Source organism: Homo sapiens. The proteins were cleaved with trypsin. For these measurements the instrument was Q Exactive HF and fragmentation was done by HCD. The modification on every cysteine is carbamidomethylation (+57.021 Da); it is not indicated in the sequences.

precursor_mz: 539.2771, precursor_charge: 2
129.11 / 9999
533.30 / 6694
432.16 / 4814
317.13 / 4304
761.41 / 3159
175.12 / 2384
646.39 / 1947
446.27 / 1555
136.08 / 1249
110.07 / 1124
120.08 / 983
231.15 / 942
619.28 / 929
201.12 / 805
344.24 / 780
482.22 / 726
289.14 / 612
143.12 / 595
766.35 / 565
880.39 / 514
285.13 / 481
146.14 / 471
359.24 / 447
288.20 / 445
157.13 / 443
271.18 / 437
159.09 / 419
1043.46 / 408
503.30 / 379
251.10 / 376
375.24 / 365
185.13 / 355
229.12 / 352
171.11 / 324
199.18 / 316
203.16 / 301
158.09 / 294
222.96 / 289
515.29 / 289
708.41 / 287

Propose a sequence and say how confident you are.
CRDLASSLR
Assignment confidence: 98%
Also possible: none found

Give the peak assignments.
LA-CO internal = 157.13; y1-NH3+ = 158.09; y1+ = 175.12; LA internal = 185.13; SL internal = 201.12; DL internal = 229.12; y2-NH3+ = 271.18; y2+ = 288.20; b2+ = 317.13; y3+ = 375.24; b3+ = 432.16; y5-H2O+ = 515.29; y5+ = 533.30; y6+ = 646.39; y7+ = 761.41

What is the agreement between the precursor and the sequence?
The calculated m/z comes out at 539.2771, for an error of 0.0 ppm.